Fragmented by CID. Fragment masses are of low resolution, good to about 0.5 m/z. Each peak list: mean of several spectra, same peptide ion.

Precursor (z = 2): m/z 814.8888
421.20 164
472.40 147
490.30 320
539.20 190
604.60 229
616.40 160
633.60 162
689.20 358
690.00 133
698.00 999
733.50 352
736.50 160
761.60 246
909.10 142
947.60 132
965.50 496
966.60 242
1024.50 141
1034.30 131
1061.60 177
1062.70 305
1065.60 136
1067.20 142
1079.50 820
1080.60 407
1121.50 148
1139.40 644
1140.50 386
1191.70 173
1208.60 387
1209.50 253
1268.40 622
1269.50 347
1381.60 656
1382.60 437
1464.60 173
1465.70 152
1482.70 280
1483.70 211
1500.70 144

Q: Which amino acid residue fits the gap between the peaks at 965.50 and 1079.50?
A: Gap of 114.00 observed, consistent with residue mass 114.04 for asparagine (N).

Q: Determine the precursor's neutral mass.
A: 1627.763 Da [(m/z − 1.00728) × 2].

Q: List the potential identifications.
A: YAWENGFRDELTK
Conf.: 0.99

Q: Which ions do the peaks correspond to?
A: 421.20: b3; 490.30: y4; 698.00: y11++; 733.50: y12++; 761.60: y6; 965.50: y8; 966.60: y8 isotope; 1024.50: b8; 1061.60: y9-H2O; 1079.50: y9; 1080.60: y9 isotope; 1121.50: b9-H2O; 1139.40: b9; 1140.50: b9 isotope; 1208.60: y10; 1209.50: y10 isotope; 1268.40: b10; 1269.50: b10 isotope; 1381.60: b11; 1382.60: b11 isotope; 1464.60: b12-H2O; 1465.70: y12; 1482.70: b12; 1483.70: b12 isotope

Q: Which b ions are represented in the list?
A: b3, b8, b9, b10, b11 and b12.

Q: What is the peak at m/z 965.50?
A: m/z 965.50 is labelled y8, which refers to the last 8 residues (GFRDELTK), charge 1+.

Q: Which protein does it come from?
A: Probable delta-1-pyrroline-5-carboxylate dehydrogenase (SPBC24C6.04, O74766), residues 343 to 355.